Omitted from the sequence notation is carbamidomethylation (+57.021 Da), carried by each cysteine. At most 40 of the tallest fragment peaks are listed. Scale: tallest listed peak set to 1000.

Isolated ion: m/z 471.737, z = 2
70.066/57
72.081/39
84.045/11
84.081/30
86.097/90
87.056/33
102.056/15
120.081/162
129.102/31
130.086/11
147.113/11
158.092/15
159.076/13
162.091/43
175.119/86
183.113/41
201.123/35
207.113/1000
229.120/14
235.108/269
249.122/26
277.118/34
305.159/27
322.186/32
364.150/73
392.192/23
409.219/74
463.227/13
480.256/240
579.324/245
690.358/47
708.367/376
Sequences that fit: {"SFEVASFR": "firm, 99%"}
Backbone bonds with an ion: 6 of 7
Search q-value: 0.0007
Residues the ladder does not order: S1-F2
Marked peaks: a2 at 207.113 | y6 at 708.367 | b2 at 235.108 | y5 at 579.324 | y4 at 480.256 | F immonium at 120.081 | y1 at 175.119 | y3 at 409.219 | b3 at 364.150 | y6-H2O at 690.358 | V immonium at 72.081 | int EV-CO at 201.123 | int FE at 277.118 | y2 at 322.186 | y2-NH3 at 305.159 | int FE-CO at 249.122 | y3-NH3 at 392.192 | y1-NH3 at 158.092 | E immonium at 102.056 | int EV at 229.120 | int AS at 159.076 | E-H2O immonium at 84.045

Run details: The sample is from Verticillium dahliae JR2. Conditions of this sample: strain: JR2; material: mycelium; medium: simulated xylem medium; time: 2 days; extract: GFP pull-down eluate. Protease: trypsin. Spectra were acquired on Q Exactive HF. These are deconvoluted peaks, so an ion of higher charge, the precursor included, can appear at its 1+ m/z.